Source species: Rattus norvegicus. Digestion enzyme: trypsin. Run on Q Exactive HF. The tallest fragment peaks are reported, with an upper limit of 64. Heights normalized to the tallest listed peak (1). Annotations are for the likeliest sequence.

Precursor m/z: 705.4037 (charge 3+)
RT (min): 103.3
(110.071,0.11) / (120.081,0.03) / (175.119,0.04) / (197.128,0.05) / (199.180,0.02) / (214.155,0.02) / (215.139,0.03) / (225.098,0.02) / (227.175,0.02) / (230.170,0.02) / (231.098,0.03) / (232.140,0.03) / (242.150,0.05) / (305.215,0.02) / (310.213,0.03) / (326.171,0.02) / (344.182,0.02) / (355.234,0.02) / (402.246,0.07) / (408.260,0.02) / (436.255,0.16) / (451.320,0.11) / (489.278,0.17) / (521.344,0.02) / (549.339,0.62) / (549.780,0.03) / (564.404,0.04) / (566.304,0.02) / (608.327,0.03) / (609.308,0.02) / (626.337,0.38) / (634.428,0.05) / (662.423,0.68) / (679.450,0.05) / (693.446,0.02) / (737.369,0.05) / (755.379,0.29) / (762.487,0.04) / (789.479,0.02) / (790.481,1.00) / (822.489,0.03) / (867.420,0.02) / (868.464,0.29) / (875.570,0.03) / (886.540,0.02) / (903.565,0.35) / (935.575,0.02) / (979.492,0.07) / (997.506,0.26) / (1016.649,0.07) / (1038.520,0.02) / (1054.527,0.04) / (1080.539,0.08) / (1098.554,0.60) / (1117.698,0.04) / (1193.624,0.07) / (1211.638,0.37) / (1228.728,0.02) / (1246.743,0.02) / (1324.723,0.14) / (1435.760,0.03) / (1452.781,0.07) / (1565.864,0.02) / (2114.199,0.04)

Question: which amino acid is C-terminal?
R, arginine.

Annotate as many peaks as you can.
175.119 y1 +R; 232.140 y2 +G; 402.246 y4 +GI; 489.278 y5 +S; 626.337 y6 +H; 755.379 y7 +E; 868.464 y8 +L; 997.506 y9 +E; 1098.554 y10 +T; 549.780 y10^2+; 1211.638 y11 +L; 1324.723 y12 +I; 1452.781 y13 +Q; 1565.864 y14 +I; 436.255 b1 +(+304.21)-M; 549.339 b2 +L; 662.423 b3 +I; 790.481 b4 +Q; 903.565 b5 +I; 1016.649 b6 +L; 1117.698 b7 +T; 1246.743 b8 +E; 608.327 y6-H2O; 609.308 y6-NH3; 737.369 y7-H2O; 979.492 y9-H2O; 1080.539 y10-H2O; 1193.624 y11-H2O; 1435.760 y13-NH3; 886.540 b5-NH3; 1228.728 b8-H2O; 408.260 a1; 521.344 a2; 634.428 a3; 762.487 a4; 875.570 a5; 2114.199 precursor; 197.128 internal LT-H2O; 199.180 internal LI-CO; 214.155 internal IQ-CO; 215.139 internal LT; 225.098 internal HS; 227.175 internal LI; 231.098 internal TE; 242.150 internal IQ; 326.171 internal LTE-H2O; 344.182 internal LTE; 355.234 internal LIQ; 110.071 imm. H; 305.215 cleaved tag

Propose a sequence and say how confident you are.
(+304.21)-MLIQILTELEHSGIGR
ID confidence: almost certain, 99%

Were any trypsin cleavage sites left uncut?
None.

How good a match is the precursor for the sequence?
theoretical_mz=705.4036; error=+0.1 ppm.

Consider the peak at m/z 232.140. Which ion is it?
Ion y2 is the peak at m/z 232.140: the last 2 residues (GR), charge 1+.

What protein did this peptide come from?
Serine/threonine-protein kinase mTOR (Mtor, P42346), residues 733 to 748.